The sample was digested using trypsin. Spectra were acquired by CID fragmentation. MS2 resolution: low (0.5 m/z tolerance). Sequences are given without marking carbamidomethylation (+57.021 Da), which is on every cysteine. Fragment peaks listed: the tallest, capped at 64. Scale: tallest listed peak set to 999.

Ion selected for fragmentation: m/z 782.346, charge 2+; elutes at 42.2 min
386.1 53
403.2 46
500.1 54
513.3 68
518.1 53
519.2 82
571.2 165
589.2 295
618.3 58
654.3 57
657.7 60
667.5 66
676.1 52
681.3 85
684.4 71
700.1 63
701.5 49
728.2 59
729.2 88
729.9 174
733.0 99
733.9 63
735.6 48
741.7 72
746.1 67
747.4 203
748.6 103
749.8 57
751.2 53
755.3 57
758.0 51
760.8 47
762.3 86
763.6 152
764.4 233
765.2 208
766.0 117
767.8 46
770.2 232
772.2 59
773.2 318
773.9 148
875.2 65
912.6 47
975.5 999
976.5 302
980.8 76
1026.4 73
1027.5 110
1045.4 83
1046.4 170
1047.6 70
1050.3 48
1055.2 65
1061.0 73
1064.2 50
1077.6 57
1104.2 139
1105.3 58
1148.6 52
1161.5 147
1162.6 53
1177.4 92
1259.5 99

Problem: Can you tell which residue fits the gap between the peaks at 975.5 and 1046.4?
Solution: The gap is 70.9, which matches alanine (A), residue mass 71.0.

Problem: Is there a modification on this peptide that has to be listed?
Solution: None.

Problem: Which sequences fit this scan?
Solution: SDAEDAPMEVDVSAK [almost certain, 99%]

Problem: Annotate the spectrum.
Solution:
403.2	b4
500.1	b5-H2O
518.1	b5
519.2	y5
571.2	b6-H2O
589.2	b6
618.3	y6
681.3	y13^2+
729.9	y14-H2O^2+
747.4	y7
773.2	prec-H2O^2+
975.5	y9
976.5	y9 iso1
1027.5	b10-H2O
1045.4	b10
1046.4	y10
1047.6	y10 iso1
1161.5	y11
1162.6	y11 iso1
1259.5	b12

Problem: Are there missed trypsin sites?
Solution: Zero.